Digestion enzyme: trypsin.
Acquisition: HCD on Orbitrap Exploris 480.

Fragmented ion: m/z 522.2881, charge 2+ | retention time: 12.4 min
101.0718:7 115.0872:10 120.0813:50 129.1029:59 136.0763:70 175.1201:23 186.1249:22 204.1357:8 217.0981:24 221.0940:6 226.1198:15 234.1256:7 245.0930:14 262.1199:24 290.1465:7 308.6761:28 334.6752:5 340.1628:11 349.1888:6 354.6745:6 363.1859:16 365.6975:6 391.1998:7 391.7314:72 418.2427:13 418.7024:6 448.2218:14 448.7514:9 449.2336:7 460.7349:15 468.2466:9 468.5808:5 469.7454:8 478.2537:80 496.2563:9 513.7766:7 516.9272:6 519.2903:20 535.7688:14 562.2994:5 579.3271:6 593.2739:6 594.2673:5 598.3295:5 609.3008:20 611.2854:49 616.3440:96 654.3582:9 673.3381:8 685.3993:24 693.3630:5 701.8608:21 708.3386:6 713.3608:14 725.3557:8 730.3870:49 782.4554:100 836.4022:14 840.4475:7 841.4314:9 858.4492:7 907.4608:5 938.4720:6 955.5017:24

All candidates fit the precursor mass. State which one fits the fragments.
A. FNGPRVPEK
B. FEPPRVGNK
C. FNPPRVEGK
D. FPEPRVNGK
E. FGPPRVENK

C (FNPPRVEGK). How many b and y ions match? 5 for A, 2 for B, 8 for C, 4 for D and 2 for E.

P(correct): 0.98
What each peak is: y2 +GK (204.1357), y6 (685.3993), y7 +P (782.4554), y7 2+ (391.7314), y8 2+ +N (448.7514), b2 +FN (262.1199), b7 (840.4475), b8 2+ +G (449.2336), y1-H2O (129.1029), y2-H2O (186.1249), b2-NH3 (245.0930), a2 (234.1256), precursor-NH3 2+ (513.7766), int. PPRVE (579.3271), immonium F (120.0813)